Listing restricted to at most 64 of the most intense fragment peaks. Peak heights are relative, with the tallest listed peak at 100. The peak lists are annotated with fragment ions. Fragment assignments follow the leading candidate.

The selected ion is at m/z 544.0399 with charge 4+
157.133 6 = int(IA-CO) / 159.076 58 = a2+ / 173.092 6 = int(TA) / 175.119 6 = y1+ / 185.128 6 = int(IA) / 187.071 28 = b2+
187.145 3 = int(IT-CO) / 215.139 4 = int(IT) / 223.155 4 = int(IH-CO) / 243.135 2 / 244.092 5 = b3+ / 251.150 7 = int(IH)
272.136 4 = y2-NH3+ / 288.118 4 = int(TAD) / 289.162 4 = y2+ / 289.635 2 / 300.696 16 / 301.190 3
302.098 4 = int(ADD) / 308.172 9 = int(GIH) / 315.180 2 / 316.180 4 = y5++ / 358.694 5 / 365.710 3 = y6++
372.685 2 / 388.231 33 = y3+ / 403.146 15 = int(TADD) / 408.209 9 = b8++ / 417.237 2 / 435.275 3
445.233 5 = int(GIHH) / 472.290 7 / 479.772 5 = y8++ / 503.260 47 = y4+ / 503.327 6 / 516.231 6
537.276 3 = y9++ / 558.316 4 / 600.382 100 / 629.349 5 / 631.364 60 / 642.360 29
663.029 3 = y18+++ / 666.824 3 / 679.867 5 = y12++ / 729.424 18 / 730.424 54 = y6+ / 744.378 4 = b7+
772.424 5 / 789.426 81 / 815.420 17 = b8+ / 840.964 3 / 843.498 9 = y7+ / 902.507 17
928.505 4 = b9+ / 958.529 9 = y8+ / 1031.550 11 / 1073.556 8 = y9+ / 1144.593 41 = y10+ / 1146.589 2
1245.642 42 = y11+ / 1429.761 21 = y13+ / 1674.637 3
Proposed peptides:
#1 GEGIHHIAITADDIVKDVNR (firm)
Calculated mass: 2172.1287 Da | Intensity explained: 56% | Cleavages seen: 15 of 19 | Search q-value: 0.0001 | Protein: Methylmalonyl-CoA epimerase (NVIE_028610, A0A060HPR9) | Residues: 71-90 | Protein's organism: Nitrososphaera viennensis | Measured neutral mass: 2172.130 Da

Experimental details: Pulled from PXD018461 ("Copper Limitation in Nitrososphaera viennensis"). The biological source of the sample is Nitrososphaera viennensis EN76. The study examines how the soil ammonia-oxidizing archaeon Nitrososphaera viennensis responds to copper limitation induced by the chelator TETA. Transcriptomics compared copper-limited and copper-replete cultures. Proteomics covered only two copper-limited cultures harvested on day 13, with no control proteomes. Conditions of this sample: strain: EN76; material: cells; treatment: copper limitation (TETA chelator); time: 13 days; extract: TRIzol protein extract. Peptides were produced with trypsin as the protease. Measured on Q Exactive Plus. Charge deconvolution was applied to those fragments whose charge was readable.